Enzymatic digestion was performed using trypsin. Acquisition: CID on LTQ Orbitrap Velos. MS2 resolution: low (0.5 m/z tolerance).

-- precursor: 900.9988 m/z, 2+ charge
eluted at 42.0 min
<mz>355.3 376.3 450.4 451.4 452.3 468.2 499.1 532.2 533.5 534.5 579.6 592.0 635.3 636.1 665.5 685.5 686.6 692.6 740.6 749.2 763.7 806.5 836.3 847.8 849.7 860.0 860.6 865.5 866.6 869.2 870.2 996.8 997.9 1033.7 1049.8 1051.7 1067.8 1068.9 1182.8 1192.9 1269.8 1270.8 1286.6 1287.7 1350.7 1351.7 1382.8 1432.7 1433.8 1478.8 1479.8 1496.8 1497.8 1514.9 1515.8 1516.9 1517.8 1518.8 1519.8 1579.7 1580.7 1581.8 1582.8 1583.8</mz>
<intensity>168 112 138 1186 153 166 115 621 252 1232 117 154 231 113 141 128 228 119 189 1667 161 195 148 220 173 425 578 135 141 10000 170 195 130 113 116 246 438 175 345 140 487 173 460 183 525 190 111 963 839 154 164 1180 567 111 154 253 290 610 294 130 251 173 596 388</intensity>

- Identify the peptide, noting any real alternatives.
  (ac)-M(ox)DNLSDALK(itraq8)K(itraq8) 99%

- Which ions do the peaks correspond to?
  451.4 is y1; 452.3 is y1 13C; 532.2 is b4; 635.3 is y6 2+; 749.2 is y8 2+; 1067.8 is y4; 1068.9 is y4 13C; 1182.8 is y5; 1269.8 is y6; 1270.8 is y6 13C; 1350.7 is b9; 1351.7 is b9 13C; 1496.8 is y8; 1497.8 is y8 13C

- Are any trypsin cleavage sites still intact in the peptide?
  The peptide has 1, after K9.

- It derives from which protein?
  Rap1 GTPase-GDP dissociation stimulator 1 (Rap1gds1, A0A0G2K1D2, Rattus norvegicus), residues 1 to 10.

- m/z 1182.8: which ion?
  m/z 1182.8 is identified as y5, representing the last 5 residues (DALKK), charge 1+.